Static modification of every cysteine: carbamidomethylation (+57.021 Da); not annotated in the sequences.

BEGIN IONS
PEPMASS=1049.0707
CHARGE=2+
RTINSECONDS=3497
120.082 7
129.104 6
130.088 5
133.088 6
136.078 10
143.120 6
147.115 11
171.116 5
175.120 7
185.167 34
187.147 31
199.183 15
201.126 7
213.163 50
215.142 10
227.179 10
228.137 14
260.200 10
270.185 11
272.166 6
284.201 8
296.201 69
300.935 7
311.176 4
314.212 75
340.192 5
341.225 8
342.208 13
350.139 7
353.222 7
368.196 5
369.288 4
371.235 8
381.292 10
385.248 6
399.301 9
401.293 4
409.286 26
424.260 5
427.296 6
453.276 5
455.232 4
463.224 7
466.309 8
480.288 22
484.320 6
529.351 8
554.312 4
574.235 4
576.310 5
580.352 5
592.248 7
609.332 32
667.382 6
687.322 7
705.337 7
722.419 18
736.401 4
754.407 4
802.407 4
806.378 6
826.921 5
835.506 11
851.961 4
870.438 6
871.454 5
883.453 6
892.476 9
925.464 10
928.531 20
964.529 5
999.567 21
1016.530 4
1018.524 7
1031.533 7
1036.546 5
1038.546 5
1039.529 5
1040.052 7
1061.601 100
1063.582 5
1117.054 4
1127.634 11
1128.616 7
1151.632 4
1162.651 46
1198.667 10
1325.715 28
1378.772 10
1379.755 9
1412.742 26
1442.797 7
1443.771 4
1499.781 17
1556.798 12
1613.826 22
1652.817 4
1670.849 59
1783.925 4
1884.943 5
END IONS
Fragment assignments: y1+ at 147.115; y2+ at 260.200; y4+ at 480.288; y5+ at 609.332; y6+ at 722.419; y7+ at 835.506; y9+ at 1061.601; y10+ at 1162.651; y11+ at 1325.715; y12+ at 1412.742; y13+ at 1499.781; y14+ at 1556.798; y15+ at 1613.826; y16+ at 1670.849; y17+ at 1783.925; y17++ at 892.476; b2+ at 213.163; b3+ at 314.212; b4+ at 427.296; b5+ at 484.320; b11+ at 1036.546; y1-H2O+ at 129.104; y1-NH3+ at 130.088; y16-H2O++ at 826.921; b3-H2O+ at 296.201; b4-H2O+ at 409.286; b5-H2O+ at 466.309; b7-H2O+ at 580.352; b8-H2O+ at 667.382; b11-H2O+ at 1018.524; a2+ at 185.167; a4+ at 399.301; internal IG-CO at 143.120; internal IG at 171.116; internal TI-CO at 187.147; internal LI-CO at 199.183; internal VT at 201.126; internal TI at 215.142; internal LI at 227.179; internal IGG at 228.137; internal TIG at 272.166; internal PEL at 340.192; internal EGY at 350.139; internal VTIG at 371.235; internal PELI at 453.276; internal IEGY at 463.224; imm(Y) at 136.078
Top candidate: IVTIGGGSSYTPELIEGYIK
Confidence: very strong
Chemical formula: C96H153N21O31 | Calculated mass: 2096.1041 Da | Precursor error: +10.8 ppm | Intensity explained: 71% | Bonds covered: 16 of 19 | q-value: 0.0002 | Precursor neutral mass: 2096.127 Da | Residues whose order the peaks leave open: I1-V2, P12-E13, G17-Y18

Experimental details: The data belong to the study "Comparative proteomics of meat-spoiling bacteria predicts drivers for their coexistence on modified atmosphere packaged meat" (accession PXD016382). The proteins were cleaved with trypsin. Fragmentation was carried out by HCD, with Q Exactive HF-X as the instrument.